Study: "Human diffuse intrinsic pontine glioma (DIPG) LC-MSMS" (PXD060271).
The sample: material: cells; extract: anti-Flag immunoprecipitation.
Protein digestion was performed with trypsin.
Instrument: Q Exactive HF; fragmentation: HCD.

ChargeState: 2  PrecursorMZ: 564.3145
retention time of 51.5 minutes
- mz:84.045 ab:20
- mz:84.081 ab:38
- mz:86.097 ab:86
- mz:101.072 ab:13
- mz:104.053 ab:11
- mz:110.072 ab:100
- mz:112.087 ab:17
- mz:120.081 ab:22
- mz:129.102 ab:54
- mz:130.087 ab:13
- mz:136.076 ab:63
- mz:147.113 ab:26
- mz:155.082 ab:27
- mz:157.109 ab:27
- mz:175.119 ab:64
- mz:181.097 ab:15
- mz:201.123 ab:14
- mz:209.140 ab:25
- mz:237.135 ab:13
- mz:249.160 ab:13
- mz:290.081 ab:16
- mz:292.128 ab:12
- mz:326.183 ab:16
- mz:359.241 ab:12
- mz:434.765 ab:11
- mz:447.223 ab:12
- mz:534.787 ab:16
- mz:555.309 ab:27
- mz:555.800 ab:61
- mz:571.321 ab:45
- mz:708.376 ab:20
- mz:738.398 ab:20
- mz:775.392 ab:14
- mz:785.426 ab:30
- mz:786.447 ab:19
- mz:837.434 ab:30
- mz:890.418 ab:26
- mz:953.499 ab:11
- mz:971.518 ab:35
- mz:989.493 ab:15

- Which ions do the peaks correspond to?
  175.119	y1 +R
775.392	y7
971.518	y9 +PV
555.309	b5
785.426	b7 +VM
953.499	b9 +PA
157.109	y1-H2O
326.183	y3-NH3
237.135	b2-NH3
555.800	precursor-NH3 2+
104.053	immonium M
112.087	immonium R-NH3

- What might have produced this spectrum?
  RPVAMVMPAR
Est. probability: 99%

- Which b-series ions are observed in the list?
  b5, b7 and b9.

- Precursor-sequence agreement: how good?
  Calc. m/z 564.3124, error +3.6 ppm.